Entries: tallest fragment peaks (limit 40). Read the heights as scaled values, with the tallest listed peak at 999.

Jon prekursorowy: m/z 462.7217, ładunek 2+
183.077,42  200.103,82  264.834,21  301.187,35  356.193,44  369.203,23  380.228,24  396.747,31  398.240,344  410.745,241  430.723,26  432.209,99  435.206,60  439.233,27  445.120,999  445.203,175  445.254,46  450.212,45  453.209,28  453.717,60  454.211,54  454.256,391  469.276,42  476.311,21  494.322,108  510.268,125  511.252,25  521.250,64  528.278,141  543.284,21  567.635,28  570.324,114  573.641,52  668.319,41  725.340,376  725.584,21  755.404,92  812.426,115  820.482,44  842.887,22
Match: AQGFAQM(+15.99)R, probability 0.99
Elemental formula: C38H61N13O12S | Mass error: +0.6 ppm | Explained intensity: 18% | Bonds covered: 4 of 7 | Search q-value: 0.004 | Observed mass: 923.429 Da | Termini: one end was not made by the enzyme | Stretches of unproven order: A1-Q2, Q6-R8
Interpreted peaks: 183.077 [b2-17], 200.103 [b2], 430.723 [prec-64^2], 450.212 [y3], 453.717 [prec-18^2], 454.211 [prec-17^2], 521.250 [y4], 668.319 [y5], 725.340 [y6]

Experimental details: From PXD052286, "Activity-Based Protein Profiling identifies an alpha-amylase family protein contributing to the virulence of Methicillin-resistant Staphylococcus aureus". The biological material was derived from Staphylococcus aureus. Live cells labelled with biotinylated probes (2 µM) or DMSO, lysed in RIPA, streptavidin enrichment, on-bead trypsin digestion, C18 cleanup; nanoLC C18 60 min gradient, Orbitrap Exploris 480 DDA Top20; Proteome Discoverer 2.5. Sample details: strain: USA300 JE2; material: cells; medium: tryptic soy agar with 100 mM MgCl2; time: 24 h growth; extract: streptavidin enrichment of probe-labelled proteins. Digest: trypsin. For these spectra the fragmentation method was CID.